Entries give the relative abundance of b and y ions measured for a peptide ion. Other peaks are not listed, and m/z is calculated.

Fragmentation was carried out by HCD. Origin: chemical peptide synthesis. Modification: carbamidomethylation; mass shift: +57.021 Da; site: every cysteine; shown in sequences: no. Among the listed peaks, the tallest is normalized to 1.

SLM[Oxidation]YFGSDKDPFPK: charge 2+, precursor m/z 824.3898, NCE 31
[
147.1128|0.120 = y1
201.1234|0.118 = b2
244.1656|1.000 = y2
348.1588|0.226 = b3
391.2340|0.042 = y3
488.2867|0.874 = y4
511.2221|0.062 = b4
658.2905|0.025 = b5
724.3317|0.077 = y12 2+
731.4086|0.073 = y6
846.4356|0.015 = y7
933.4677|0.063 = y8
990.4891|0.244 = y9
1137.5575|0.179 = y10
1160.4928|0.339 = b10
1300.6208|0.146 = y11
1404.6140|0.070 = b12
]

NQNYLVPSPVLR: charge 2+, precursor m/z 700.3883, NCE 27
[
175.1190|0.021 = y1
243.1088|0.257 = b2
288.2030|0.009 = y2
334.7081|0.004 = y6 2+
357.1517|0.130 = b3
384.2423|0.003 = y7 2+
387.2714|0.001 = y3
484.3242|0.026 = y4
520.2150|0.182 = b4
571.3562|0.018 = y5
579.3375|0.001 = y10 2+
633.2991|0.089 = b5
643.3668|0.004 = y11 2+
668.4090|1.000 = y6
732.3675|0.074 = b6
767.4774|0.277 = y7
829.4203|0.001 = b7
880.5615|0.236 = y8
916.4523|0.001 = b8
1043.6248|0.087 = y9
1157.6677|0.125 = y10
1225.6576|0.001 = b11
]

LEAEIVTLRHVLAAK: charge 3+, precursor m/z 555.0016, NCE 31
[
147.1128|0.070 = y1
218.1499|0.066 = y2
243.1339|0.355 = b2
289.1870|0.088 = y3
314.1711|0.075 = b3
397.7534|0.002 = y7 2+
402.2711|0.063 = y4
443.2137|0.029 = b4
454.2954|0.008 = y8 2+
501.3395|0.015 = y5
504.8193|0.049 = y9 2+
554.3535|0.129 = y10 2+
556.2977|0.003 = b5
581.8326|0.007 = b10 2+
610.8955|0.177 = y11 2+
631.3668|0.019 = b11 2+
638.3984|0.054 = y6
655.3661|0.003 = b6
675.4168|0.161 = y12 2+
687.9088|0.005 = b12 2+
710.9354|1.000 = y13 2+
723.4274|0.009 = b13 2+
775.4567|0.330 = y14 2+
794.4995|0.013 = y7
907.5836|0.009 = y8
1008.6313|0.039 = y9
1107.6997|0.025 = y10
1162.6578|0.002 = b10
1220.7838|0.007 = y11
1261.7263|0.006 = b11
]

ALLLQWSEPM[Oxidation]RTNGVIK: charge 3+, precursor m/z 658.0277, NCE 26
[
147.1128|0.104 = y1
185.1284|0.393 = b2
260.1969|0.079 = y2
298.2125|0.427 = b3
411.2966|0.085 = b4
516.2869|0.134 = y9 2+
539.3552|0.035 = b5
580.8082|0.072 = y10 2+
624.3243|0.311 = y11 2+
717.3639|0.872 = y12 2+
725.4344|0.016 = b6
781.3932|0.980 = y13 2+
837.9352|1.000 = y14 2+
894.4773|0.742 = y15 2+
951.0193|0.028 = y16 2+
1031.5667|0.043 = y9
]

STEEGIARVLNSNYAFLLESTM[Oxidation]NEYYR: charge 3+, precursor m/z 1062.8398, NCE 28
[
175.1190|0.299 = y1
189.0870|0.052 = b2
318.1296|0.033 = b3
338.1823|0.425 = y2
447.1722|0.059 = b4
496.7108|0.025 = y7 2+
501.2456|0.421 = y3
504.1936|0.057 = b5
540.2267|0.026 = y8 2+
585.8093|0.033 = b11 2+
604.7480|0.037 = y9 2+
617.2777|0.054 = b6
629.3253|0.035 = b12 2+
630.2882|0.121 = y4
661.2901|0.126 = y10 2+
686.3468|0.192 = b13 2+
688.3148|0.024 = b7
717.8321|0.056 = y11 2+
744.3311|0.324 = y5
767.8784|0.614 = b14 2+
791.3663|0.045 = y12 2+
803.3970|0.599 = b15 2+
844.4159|0.112 = b8
876.9312|0.417 = b16 2+
891.3665|0.312 = y6
933.4733|0.205 = b17 2+
943.4843|0.141 = b9
990.0153|0.076 = b18 2+
992.4142|0.423 = y7
1054.5366|0.057 = b19 2+
1056.5684|0.316 = b10
1079.4463|0.916 = y8
1170.6113|0.180 = b11
1208.4888|1.000 = y9
1321.5729|0.671 = y10
1343.6368|0.027 = b24 2+
1370.6736|0.097 = y23 2+
1371.6863|0.230 = b13
1434.6570|0.259 = y11
1534.7496|0.101 = b14
1581.7253|0.151 = y12
1605.7867|0.215 = b15
1652.7625|0.066 = y13
1752.8551|0.126 = b16
1865.9392|0.073 = b17
1979.0233|0.026 = b18
]

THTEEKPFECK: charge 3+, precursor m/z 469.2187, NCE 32
[
147.1128|0.101 = y1
239.1139|0.970 = b2
307.1435|0.468 = y2
340.1616|0.146 = b3
340.6573|0.750 = y5 2+
363.6745|0.005 = b6 2+
404.7047|0.044 = y6 2+
412.2009|0.028 = b7 2+
436.1860|0.205 = y3
469.2260|0.485 = y7 2+
485.7351|0.017 = b8 2+
533.7473|0.033 = y8 2+
550.2563|0.023 = b9 2+
583.2545|0.388 = y4
584.2712|0.479 = y9 2+
598.2467|0.159 = b5
630.2717|0.029 = b10 2+
652.8006|0.034 = y10 2+
680.3073|1.000 = y5
726.3417|0.046 = b6
808.4022|0.073 = y6
937.4448|0.078 = y7
1066.4874|0.014 = y8
1167.5350|0.005 = y9
]

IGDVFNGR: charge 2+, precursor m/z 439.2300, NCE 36
[
171.1128|0.163 = b2
175.1190|0.178 = y1
232.1404|0.104 = y2
286.1397|0.286 = b3
346.1833|0.168 = y3
493.2518|0.518 = y4
592.3202|0.799 = y5
707.3471|0.313 = y6
764.3686|1.000 = y7
]

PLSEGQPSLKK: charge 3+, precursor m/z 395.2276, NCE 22
[
147.1128|0.052 = y1
211.1441|0.115 = b2
275.2078|0.042 = y2
286.6920|0.601 = y5 2+
298.1761|0.069 = b3
379.2320|0.037 = y7 2+
388.2918|0.063 = y3
427.2187|0.105 = b4
443.7533|0.024 = y8 2+
475.3239|0.124 = y4
484.2402|0.146 = b5
487.2693|0.458 = y9 2+
519.2849|0.004 = b10 2+
543.8113|0.202 = y10 2+
572.3766|1.000 = y5
612.2988|0.131 = b6
700.4352|0.004 = y6
757.4567|0.047 = y7
886.4993|0.009 = y8
909.4677|0.006 = b9
973.5313|0.006 = y9
]